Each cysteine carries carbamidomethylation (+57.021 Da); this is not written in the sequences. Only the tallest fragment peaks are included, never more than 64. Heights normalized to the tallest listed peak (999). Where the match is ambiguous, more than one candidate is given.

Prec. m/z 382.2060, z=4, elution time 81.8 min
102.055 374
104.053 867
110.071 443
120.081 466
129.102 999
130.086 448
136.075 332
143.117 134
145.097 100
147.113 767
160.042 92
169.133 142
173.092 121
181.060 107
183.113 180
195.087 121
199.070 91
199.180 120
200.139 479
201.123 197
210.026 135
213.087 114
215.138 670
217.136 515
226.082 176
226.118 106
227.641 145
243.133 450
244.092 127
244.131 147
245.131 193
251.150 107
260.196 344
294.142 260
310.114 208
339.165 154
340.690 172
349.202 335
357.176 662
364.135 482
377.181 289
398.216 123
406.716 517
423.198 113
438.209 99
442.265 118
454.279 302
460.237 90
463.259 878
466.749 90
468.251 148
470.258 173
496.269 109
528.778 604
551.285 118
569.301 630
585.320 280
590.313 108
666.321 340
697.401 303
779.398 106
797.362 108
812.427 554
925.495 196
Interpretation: LENLMLDKDGHIK
Estimated probability: 99%
Modified residues: none
Formula: C66H112N18O21S
Precursor error: -1.4 ppm
Share of listed intensity explained: 71%
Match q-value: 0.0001
Neutral mass: 1524.795 Da
Stretches of unproven order: L1-E2, G10-H11
Ions assigned:
| m/z | ion |
|---|---|
| 147.11 | y1 |
| 260.20 | y2 |
| 454.28 | y4 |
| 227.64 | y4^2+ |
| 569.30 | y5 |
| 697.40 | y6 |
| 349.20 | y6^2+ |
| 812.43 | y7 |
| 406.72 | y7^2+ |
| 463.26 | y8^2+ |
| 528.78 | y9^2+ |
| 585.32 | y10^2+ |
| 243.13 | b2 |
| 357.18 | b3 |
| 470.26 | b4 |
| 129.10 | y1-H2O |
| 130.09 | y1-NH3 |
| 551.29 | y5-H2O |
| 340.69 | y6-NH3^2+ |
| 339.17 | b3-H2O |
| 215.14 | a2 |
| 442.27 | a4 |
| 195.09 | internal-GH |
| 217.14 | internal-LM-CO |
| 226.08 | internal-EN-H2O |
| 244.09 | internal-EN |
| 244.13 | internal-DK |
| 245.13 | internal-LM |
| 251.15 | internal-HI |
| 310.11 | internal-DGH |
| 423.20 | internal-DGHI |
| 438.21 | internal-KDGH |
| 102.06 | E immonium |
| 104.05 | M immonium |
| 110.07 | H immonium |

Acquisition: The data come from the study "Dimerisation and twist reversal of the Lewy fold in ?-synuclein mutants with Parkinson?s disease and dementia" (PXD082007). The sample material stems from Homo sapiens. Conditions of this sample: material: brain; extract: sarkosyl-insoluble fraction; method: label-free LC-MS/MS, Q Exactive Plus. The peptides come from proteins digested with trypsin. Peptide fragmentation: HCD.